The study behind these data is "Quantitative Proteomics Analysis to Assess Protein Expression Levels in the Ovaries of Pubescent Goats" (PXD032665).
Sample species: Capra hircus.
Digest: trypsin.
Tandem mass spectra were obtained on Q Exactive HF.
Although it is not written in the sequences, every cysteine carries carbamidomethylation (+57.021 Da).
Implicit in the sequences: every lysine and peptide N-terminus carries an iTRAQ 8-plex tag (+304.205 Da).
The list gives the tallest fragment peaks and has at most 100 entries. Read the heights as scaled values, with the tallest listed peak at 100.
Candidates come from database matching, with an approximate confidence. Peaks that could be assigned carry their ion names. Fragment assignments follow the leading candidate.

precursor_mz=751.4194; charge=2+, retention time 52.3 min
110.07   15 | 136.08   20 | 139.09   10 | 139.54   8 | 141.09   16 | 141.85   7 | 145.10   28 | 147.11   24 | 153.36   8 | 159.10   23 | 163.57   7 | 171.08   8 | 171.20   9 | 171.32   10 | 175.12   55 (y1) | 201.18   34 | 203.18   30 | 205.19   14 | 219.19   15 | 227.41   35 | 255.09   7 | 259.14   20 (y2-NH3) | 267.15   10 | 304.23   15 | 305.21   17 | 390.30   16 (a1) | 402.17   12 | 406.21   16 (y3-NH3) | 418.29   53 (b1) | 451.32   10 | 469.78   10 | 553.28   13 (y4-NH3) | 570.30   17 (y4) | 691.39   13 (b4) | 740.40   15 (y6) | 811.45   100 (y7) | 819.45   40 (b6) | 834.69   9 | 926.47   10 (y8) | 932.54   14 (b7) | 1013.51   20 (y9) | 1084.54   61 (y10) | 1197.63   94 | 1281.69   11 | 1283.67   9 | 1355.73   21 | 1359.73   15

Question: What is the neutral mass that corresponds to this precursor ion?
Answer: The value is 1500.824 Da, the product of (m/z − 1.00728) and 2.

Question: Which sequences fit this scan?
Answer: LASDAGIFFTR - confident

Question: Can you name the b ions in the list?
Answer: b1, b4, b6 and b7.

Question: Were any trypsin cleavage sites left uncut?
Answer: No missed sites.